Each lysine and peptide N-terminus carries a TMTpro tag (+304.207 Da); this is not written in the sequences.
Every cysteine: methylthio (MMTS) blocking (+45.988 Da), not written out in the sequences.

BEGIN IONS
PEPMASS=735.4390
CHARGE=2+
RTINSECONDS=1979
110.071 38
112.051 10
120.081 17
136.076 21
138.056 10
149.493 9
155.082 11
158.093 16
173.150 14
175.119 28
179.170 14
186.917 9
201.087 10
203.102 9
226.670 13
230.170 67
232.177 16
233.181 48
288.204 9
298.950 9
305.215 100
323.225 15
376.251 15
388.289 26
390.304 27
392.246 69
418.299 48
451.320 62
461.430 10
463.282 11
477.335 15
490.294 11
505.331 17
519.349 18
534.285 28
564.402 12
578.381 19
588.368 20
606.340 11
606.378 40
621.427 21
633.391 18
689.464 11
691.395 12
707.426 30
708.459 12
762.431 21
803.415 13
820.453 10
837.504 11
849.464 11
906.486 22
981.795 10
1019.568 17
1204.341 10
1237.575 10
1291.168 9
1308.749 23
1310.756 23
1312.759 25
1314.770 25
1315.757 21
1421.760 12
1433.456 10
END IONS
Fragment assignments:
mz,ion
305.215,intact tag
392.246,b1
451.320,y1
477.335,a2
505.331,b2
564.402,y2
621.427,y3
633.391,b3
708.459,y4
762.431,b4
837.504,y5
849.464,b5
906.486,b6
1019.568,b7
Shortlist: {"SLQESGLK": "near certain"}
Theoretical neutral mass: 1468.8746 Da | Mass error: -7.6 ppm | Bond coverage: 7 of 7 | Neutral mass: 1468.863 Da | Specificity: one end was not made by the enzyme | Order taken from the database: none

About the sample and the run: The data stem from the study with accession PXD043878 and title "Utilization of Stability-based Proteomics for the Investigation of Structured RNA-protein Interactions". The sample derives from Homo sapiens. Recorded for this sample: strain: LNCaP; material: nuclear lysate. Protease for the digest: trypsin. Precursors were fragmented using HCD; instrument: Orbitrap Exploris 480.